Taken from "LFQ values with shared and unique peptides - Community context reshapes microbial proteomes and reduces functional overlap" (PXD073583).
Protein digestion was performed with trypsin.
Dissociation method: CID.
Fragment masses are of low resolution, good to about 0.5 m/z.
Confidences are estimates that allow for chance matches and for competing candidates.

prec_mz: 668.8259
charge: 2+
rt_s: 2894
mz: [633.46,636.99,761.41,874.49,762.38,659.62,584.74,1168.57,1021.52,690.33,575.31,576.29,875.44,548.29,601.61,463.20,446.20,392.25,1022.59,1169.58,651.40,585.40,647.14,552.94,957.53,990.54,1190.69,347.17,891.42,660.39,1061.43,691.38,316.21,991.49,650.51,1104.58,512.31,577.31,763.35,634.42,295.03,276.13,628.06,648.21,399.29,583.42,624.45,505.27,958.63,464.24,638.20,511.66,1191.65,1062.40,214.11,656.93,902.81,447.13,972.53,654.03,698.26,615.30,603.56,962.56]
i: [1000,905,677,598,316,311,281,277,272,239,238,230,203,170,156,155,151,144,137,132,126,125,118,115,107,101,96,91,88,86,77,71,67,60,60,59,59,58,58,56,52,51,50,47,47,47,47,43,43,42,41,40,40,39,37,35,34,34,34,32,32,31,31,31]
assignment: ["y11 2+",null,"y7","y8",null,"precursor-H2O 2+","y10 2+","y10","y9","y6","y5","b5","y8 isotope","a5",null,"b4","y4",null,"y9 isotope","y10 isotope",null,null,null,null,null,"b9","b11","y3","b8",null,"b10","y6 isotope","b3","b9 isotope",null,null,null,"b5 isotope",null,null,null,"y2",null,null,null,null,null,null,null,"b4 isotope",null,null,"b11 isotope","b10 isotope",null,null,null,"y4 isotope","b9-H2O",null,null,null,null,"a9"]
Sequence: APFM[Oxidation]IADEVAEK - secure, 99%
Mods: oxidation on M4
Formula: C59H93N13O20S
Bond coverage: 11 of 11
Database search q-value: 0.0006